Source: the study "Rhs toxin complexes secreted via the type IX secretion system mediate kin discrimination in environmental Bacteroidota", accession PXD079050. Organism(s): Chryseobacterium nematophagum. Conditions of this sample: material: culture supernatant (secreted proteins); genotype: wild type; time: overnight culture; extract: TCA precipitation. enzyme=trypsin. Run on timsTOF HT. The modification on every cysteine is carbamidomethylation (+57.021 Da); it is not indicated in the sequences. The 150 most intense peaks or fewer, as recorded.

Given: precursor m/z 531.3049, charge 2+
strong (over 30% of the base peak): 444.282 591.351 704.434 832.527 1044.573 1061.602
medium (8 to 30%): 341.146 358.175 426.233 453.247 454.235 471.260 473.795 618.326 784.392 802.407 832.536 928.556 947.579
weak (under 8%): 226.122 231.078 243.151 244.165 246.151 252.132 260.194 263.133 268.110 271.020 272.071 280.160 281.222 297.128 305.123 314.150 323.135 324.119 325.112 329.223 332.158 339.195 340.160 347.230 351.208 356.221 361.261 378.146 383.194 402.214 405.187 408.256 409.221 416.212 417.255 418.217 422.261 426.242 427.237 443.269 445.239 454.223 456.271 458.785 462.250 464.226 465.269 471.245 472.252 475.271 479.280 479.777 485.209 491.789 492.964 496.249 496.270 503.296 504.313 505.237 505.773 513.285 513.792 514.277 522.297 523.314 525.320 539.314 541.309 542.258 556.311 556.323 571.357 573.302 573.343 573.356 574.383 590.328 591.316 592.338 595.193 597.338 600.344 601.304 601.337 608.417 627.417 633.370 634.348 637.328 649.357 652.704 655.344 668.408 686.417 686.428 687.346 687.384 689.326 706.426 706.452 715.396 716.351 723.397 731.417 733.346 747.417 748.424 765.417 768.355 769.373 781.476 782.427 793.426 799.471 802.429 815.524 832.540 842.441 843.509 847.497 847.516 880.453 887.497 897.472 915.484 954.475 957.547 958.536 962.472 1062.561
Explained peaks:
- 260.194: y2+ +IK
- 347.230: y3+ +S
- 444.282: y4+ +P
- 591.351: y5+ +F
- 704.434: y6+ +I
- 832.527: y7+ +K
- 473.795: y8++ +N
- 358.175: b3+ +DNK
- 471.260: b4+ +I
- 618.326: b5+ +F
- 802.407: b7+ +PS
- 915.484: b8+ +I
- 329.223: y3-H2O+
- 573.343: y5-H2O+
- 686.417: y6-H2O+
- 408.256: y7-NH3++
- 928.556: y8-H2O+
- 465.269: y8-NH3++
- 340.160: b3-H2O+
- 341.146: b3-NH3+
- 453.247: b4-H2O+
- 454.235: b4-NH3+
- 601.304: b5-NH3+
- 784.392: b7-H2O+
- 897.472: b8-H2O+
- 590.328: a5+
- 887.497: a8+
- 522.297: prec-H2O++
- 1061.602: prec+
- 503.296: int NKIF
ID: DNKIFPSIK (confidence 99%)
Bonds covered: 8 of 8; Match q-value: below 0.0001; Measured neutral mass: 1060.595 Da; Order taken from the database: none